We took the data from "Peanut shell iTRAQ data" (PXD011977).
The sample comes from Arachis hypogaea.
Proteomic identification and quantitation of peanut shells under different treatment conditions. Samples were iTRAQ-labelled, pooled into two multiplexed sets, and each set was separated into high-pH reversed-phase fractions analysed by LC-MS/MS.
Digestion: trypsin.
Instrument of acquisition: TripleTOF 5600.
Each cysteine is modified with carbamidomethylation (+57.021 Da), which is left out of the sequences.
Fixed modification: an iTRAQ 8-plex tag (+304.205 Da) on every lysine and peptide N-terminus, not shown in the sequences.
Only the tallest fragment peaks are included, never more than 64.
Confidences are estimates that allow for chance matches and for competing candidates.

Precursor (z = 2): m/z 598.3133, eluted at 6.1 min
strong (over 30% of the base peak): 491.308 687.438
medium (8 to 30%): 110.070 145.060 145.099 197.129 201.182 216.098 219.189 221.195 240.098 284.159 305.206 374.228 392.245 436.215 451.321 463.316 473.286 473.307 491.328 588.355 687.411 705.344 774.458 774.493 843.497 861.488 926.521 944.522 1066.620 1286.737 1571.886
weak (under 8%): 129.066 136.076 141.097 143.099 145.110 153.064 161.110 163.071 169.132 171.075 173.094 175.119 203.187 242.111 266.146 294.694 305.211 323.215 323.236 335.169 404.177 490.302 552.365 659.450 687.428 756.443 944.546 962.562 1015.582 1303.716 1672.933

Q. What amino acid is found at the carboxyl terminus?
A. Serine, S.

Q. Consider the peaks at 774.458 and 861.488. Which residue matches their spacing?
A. Peak-to-peak difference 87.030; matches serine (S), residue mass 87.032.

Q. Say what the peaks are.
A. internal AG at 129.066; y2-H2O at 145.060; y2 at 163.071; internal VP-CO at 169.132; internal VP at 197.129; y3-H2O at 216.098; internal PVS-H2O at 266.146; internal PVS at 284.159; cleaved tag at 305.211; b1 at 392.245; y5-H2O at 404.177; a2 at 463.316; b2-H2O at 473.307; b2 at 491.308; b3 at 588.355; b4 at 687.438; y8 at 705.344; b5-H2O at 756.443; b5 at 774.458; b6-H2O at 843.497; b6 at 861.488; b7-H2O at 944.546; b7 at 962.562; b8-H2O at 1015.582

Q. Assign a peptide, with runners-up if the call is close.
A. SVPVSSTAGS - 0.99